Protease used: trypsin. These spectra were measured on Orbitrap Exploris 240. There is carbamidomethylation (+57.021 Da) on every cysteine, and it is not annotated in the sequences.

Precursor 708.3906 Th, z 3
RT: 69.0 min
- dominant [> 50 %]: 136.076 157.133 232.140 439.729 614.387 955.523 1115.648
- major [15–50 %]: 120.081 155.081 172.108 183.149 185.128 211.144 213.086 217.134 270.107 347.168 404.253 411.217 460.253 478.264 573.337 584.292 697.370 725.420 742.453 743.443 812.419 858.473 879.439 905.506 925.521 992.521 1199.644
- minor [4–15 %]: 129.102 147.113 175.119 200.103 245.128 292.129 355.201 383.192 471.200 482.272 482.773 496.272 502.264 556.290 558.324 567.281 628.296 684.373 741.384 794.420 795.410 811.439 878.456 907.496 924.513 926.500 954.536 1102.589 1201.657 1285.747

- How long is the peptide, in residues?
  A total of 20 residues.

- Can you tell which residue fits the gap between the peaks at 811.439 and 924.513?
  Taking the difference yields 113.074, in agreement with leucine or isoleucine (L/I), residue mass 113.084.

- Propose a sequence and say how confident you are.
  * AILDNGLNLPFPDGLLIN[Deamidated]GR [0.99]

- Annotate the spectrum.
  955.523 y9, 232.140 y2, 157.133 a2, 743.443 y7, 1199.644 y11, 858.473 y8, 185.128 b2, 120.081 Imm-F, 478.264 y9++, 460.253 y4, 573.337 y5, 347.168 y3, 270.107 internal PDG, 1102.589 y10, 924.513 b9, 811.439 b8, 567.281 b6-NH3, 907.496 b9-NH3, 175.119 y1, 383.192 internal PDGL

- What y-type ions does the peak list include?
  y1, y2, y3, y4, y5, y7, y8, y9, y10 and y11.

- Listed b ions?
  b2, b8 and b9.

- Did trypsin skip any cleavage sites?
  Zero missed sites.

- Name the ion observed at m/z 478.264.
  The m/z 478.264 peak is y9++, meaning the last 9 residues (PDGLLINGR), charge 2+.